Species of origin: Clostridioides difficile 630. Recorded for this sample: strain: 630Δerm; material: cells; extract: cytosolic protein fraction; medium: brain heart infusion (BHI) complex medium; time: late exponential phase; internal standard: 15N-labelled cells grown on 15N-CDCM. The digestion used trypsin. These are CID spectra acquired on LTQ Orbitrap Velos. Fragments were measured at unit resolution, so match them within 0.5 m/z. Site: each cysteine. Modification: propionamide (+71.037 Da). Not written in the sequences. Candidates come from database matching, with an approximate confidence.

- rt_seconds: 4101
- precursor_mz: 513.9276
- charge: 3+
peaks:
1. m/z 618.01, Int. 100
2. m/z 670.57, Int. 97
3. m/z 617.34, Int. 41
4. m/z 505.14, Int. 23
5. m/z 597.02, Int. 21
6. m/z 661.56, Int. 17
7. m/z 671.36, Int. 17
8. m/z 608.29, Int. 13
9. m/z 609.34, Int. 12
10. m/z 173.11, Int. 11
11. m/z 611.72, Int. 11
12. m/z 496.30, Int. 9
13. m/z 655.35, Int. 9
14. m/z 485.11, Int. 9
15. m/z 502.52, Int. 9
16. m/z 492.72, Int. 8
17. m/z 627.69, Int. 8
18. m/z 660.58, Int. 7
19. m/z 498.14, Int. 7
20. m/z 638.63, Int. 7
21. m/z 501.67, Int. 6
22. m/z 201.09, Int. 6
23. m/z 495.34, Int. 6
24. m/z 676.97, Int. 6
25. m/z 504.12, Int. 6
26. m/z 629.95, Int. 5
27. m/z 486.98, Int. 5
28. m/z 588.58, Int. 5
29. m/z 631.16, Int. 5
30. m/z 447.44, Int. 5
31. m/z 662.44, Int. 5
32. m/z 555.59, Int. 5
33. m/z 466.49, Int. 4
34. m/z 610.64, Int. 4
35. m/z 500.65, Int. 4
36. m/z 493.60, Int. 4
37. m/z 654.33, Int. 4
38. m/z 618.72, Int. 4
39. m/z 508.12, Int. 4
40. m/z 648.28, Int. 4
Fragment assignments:
466.49,y8^2
597.02,y10^2 +NF
670.57,y11^2 +M[Oxidation]
485.11,y12^3 +L
492.72,b8^2
611.72,b10^2 +TH
173.11,a2
661.56,y11-H2O^2 or b11^2
Sequence: SLM[Oxidation]NFFLNTHTAK
Certainty: 98%
Chemical formula: C69H106N18O20S; Intensity explained: 33%; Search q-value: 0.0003; Protein match: Serine--tRNA ligase (serS1, Q18C97); Species: Clostridioides difficile; Precursor neutral mass: 1538.761 Da